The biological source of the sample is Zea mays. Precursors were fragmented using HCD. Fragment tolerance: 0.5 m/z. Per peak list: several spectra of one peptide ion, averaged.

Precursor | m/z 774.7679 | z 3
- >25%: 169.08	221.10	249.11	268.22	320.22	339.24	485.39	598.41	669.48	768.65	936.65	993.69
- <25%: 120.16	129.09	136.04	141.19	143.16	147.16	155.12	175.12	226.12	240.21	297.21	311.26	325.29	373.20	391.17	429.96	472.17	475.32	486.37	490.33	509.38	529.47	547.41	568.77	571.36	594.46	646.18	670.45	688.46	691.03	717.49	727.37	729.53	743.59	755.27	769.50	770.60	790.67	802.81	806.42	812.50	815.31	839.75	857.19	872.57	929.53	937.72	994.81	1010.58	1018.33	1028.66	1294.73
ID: TFAAVGVDPAVMGIGPAVAIPAAVK (near certain, 99%)
Mods: none
Formula: C107H176N26O29S
Calculated mass: 2321.2817 Da
Order taken from the database: T1-F2, V7-A10, M12-I14, P16-A17, P21-V24
What each peak is: 485.39: y(5); 936.65: y(10); 993.69: y(11); 669.48: y(7); 221.10: a(2); 768.65: y(8); 249.11: b(2); 598.41: y(6); 320.22: b(3); 391.17: b(4); 937.72: y(10)+i; 486.37: y(5)+i; 1028.66: b(11) or y(23)-18(2+); 769.50: y(8)+i; 571.36: b(12)-18(2+); 670.45: y(7)+i; 490.33: b(5); 994.81: y(11)+i; 547.41: b(6); 1010.58: b(11)-18; 1294.73: y(14); 147.16: y(1); 120.16: imm F; 929.53: b(10); 373.20: b(4)-18